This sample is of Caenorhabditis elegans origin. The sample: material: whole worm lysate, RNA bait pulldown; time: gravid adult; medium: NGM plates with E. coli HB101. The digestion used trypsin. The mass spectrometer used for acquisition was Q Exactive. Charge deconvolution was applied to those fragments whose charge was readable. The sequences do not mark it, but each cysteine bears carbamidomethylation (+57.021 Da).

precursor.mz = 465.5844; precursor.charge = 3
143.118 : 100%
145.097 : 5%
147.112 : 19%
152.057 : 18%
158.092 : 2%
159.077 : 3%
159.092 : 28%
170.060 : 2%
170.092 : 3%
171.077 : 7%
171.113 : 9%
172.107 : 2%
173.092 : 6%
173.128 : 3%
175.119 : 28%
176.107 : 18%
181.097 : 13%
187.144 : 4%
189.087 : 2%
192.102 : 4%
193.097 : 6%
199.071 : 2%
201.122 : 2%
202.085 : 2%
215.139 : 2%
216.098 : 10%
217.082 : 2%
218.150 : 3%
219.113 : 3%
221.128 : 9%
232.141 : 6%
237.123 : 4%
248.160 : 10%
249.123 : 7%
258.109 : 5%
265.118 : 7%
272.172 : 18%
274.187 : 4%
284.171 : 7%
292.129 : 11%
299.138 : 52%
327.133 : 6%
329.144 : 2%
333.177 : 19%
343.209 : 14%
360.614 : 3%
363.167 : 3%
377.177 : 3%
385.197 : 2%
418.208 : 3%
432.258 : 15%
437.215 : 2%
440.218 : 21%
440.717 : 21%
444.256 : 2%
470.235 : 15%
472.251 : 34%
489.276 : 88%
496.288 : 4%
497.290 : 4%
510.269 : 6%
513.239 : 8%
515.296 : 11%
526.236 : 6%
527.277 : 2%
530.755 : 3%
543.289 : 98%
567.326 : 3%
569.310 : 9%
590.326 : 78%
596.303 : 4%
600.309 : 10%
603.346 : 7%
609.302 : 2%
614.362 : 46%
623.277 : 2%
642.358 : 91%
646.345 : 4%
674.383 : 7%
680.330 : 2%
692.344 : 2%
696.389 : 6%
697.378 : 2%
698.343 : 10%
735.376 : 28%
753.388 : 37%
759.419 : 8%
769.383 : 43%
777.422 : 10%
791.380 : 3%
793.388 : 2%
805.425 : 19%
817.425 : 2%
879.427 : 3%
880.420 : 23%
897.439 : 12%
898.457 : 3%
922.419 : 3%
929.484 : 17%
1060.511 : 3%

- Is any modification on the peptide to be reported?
  No, none to report.

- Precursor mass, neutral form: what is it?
  That works out to 1393.731 Da: (m/z − 1.00728) × 3.

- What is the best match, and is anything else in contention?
  RSVEAVYTGGTVR
Probability: 99%
Alternative assignments: -

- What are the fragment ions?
  175.119 = y1, 274.187 = y2, 432.258 = y4, 489.276 = y5, 590.326 = y6, 753.388 = y7, 343.209 = b3, 172.107 = b3 2+, 472.251 = b4, 543.289 = b5, 642.358 = b6, 805.425 = b7, 158.092 = y1-NH3, 735.376 = y7-H2O, 444.256 = a4, 515.296 = a5, 614.362 = a6, 777.422 = a7, 216.098 = internal TGG

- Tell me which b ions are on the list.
  b3, b4, b5, b6 and b7.